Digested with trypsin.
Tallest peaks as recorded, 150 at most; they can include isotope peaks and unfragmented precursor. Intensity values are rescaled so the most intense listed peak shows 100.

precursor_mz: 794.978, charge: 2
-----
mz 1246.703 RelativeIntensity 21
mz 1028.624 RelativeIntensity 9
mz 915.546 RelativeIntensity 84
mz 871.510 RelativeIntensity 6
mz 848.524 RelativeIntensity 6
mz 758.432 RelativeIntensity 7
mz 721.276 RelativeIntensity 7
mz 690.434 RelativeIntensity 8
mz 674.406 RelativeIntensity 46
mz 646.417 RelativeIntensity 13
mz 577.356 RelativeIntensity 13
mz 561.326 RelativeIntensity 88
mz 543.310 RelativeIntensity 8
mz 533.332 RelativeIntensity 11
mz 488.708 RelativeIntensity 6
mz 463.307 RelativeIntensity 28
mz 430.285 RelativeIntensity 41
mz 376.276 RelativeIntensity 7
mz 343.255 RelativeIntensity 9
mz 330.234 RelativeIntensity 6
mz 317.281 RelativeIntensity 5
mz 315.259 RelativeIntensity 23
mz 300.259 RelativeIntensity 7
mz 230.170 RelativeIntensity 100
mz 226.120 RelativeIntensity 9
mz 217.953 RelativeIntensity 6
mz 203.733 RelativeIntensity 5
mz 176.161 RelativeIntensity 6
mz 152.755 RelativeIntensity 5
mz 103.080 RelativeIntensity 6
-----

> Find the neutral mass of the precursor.
Take the m/z, subtract 1.00728, multiply what remains by 2, and you get 1587.941 Da.

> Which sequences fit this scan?
(tmt)-ISMIPQLNSK(tmt)
Confidence: confident

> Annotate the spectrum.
[(376.276, "y1"), (463.307, "y2"), (577.356, "y3"), (690.434, "y4"), (915.546, "y6"), (1028.624, "y7"), (1246.703, "y9"), (343.255, "b1"), (430.285, "b2"), (561.326, "b3"), (674.406, "b4"), (543.310, "b3-H2O"), (315.259, "a1"), (533.332, "a3"), (646.417, "a4"), (226.120, "int. PQ"), (230.170, "whole tag")]

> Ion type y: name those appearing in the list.
y1, y2, y3, y4, y6, y7 and y9.

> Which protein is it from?
G2/mitotic-specific cyclin-B2 (CCNB2, O95067), residues 376 to 385.